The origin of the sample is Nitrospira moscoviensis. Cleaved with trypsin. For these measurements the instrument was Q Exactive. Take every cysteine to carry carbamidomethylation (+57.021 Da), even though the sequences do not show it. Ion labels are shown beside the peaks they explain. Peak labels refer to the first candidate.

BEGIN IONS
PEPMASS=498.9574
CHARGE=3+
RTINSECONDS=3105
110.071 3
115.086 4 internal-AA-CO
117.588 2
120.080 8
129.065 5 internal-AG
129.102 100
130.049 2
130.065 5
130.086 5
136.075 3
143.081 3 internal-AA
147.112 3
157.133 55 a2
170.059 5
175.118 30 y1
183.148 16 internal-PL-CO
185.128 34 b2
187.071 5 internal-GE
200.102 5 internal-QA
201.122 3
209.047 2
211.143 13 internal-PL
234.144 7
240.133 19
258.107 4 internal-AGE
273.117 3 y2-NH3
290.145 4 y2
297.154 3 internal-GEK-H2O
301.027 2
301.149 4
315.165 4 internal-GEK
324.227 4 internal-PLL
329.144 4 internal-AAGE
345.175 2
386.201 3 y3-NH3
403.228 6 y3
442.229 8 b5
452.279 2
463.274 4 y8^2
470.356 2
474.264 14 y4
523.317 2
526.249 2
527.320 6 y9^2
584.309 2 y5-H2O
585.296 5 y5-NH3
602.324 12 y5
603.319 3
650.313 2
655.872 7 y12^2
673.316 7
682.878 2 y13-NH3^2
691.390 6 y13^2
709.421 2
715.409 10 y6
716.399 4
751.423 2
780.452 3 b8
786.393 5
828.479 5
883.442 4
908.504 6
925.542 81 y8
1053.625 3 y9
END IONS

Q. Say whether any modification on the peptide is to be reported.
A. None to report.

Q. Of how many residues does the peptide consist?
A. It contains 14 residues.

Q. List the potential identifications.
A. LAAGEKPLLQALDR
Reliability: 99%

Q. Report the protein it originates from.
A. ATP phosphoribosyltransferase regulatory subunit (hisZ, A0A0K2GGU9), residues 227 to 240.

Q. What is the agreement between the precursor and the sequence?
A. The m/z should be 498.9595 in theory, so the error is -4.1 ppm.

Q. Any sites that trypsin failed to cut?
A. No, none.